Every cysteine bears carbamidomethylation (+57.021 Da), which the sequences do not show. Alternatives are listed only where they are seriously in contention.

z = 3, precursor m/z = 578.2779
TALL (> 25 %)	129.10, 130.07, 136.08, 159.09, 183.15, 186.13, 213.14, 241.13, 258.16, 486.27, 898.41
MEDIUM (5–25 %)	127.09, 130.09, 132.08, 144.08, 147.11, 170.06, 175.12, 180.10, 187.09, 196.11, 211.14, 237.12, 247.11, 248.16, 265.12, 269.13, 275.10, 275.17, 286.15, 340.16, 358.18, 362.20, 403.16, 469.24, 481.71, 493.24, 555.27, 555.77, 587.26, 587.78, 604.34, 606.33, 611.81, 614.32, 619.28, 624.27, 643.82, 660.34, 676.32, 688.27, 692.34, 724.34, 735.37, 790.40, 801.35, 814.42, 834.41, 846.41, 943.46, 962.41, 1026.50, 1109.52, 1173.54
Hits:
  WVPLM[Oxidation]M[Oxidation]EGRDPNQK | 90%
Modifications: oxidation on M5 and oxidation on M6
Molecular formula: C74H117N21O23S2
Matched intensity: 36%
Bonds covered: 6 of 13
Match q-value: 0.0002
Neutral mass: 1731.812 Da
Residues whose order the peaks leave open: W1-V2, P3-M6, G8-D10, P11-N12
Peak annotations:
- y1-18, 129.10
- y1-17, 130.09
- y1, 147.11
- immonium W, 159.09
- a2, 258.16
- y2, 275.17
- b2, 286.15
- int. PNQ, 340.16
- int. PLM[Oxidation], 358.18
- y4-17, 469.24
- y4, 486.27
- b10^2+, 624.27
- y12-64^2+, 692.34
- y12^2+, 724.34
- y7, 814.42
- y8, 943.46
- y9-64, 1026.50
- y10-64, 1173.54

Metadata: The proteins underwent trypsin digestion. Fragmentation was carried out by HCD, with Q Exactive as the instrument.